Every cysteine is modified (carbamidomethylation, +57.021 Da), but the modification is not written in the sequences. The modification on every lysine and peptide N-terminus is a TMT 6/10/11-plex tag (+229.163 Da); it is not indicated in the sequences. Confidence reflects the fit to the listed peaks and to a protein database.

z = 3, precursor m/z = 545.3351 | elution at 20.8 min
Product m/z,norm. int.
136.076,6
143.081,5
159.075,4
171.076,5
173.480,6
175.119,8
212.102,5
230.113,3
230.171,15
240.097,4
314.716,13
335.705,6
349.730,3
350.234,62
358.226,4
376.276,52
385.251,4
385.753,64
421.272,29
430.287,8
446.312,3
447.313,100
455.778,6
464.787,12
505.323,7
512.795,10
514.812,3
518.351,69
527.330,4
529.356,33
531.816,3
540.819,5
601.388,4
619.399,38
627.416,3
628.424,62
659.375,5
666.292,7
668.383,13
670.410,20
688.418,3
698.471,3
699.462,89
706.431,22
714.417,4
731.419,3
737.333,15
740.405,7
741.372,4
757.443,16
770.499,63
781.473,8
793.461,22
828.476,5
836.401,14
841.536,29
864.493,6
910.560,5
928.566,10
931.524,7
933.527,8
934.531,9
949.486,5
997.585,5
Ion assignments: 376.276 y1 +K | 447.313 y2 +A | 518.351 y3 +A | 619.399 y4 +T | 706.431 y5 +S | 793.461 y6 +S | 864.493 y7 +A | 430.287 b2 +SI | 529.356 b3 +V | 628.424 b4 +V | 699.462 b5 +A | 770.499 b6 +A | 841.536 b7 +A | 928.566 b8 +S | 601.388 y4-H2O | 688.418 y5-H2O | 910.560 b8-H2O | 997.585 b9-H2O | 143.081 int AA | 159.075 int AS | 212.102 int AAS-H2O | 230.113 int AAS | 230.171 intact tag
Suggested sequence: SIVVAAASSTAAK [confident]
Theoretical neutral mass: 1632.9816 Da; Precursor error: +1.1 ppm; Intensity explained: 61%; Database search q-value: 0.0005; Measured neutral mass: 1632.983 Da; Stretches of unproven order: S1-I2

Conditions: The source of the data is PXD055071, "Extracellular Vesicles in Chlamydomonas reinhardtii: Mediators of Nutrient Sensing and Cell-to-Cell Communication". This sample is of Chlamydomonas reinhardtii origin. Experimental condition: material: extracellular vesicles from culture medium. Digested with trypsin. Fragment spectra were generated by HCD and measured on Orbitrap Fusion.